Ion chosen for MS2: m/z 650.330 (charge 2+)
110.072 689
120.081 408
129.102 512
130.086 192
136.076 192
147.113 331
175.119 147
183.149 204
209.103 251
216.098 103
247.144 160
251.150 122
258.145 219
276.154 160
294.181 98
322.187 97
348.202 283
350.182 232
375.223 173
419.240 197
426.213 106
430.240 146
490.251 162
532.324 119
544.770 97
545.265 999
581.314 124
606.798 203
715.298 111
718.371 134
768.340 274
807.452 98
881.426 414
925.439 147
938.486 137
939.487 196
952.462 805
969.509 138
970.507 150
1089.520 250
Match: PLHALYDN(deam)VEK
Reliability: confident, 99%
Mods: deamidation on N8
Molecular formula: C59H90N14O19
Calculated mass: 1298.6507 Da
Backbone bonds with an ion: 8 of 10
Neutral mass: 1298.645 Da
Order taken from the database: P1-L2, Y6-D7
Marked peaks: 110.072 Imm-H, 129.102 y1-H2O+, 130.086 y1-NH3+, 136.076 Imm-Y, 147.113 y1+, 183.149 a2+, 209.103 int(HA), 251.150 int(LH), 258.145 y2-H2O+, 276.154 y2+, 322.187 int(LHA), 348.202 b3+, 375.223 y3+, 419.240 b4+, 490.251 y4+, 532.324 b5+, 545.265 y9++, 768.340 y6+, 881.426 y7+, 925.439 b8+, 952.462 y8+, 1089.520 y9+

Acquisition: Sample species: Homo sapiens. The technique used to fragment the peptides was HCD.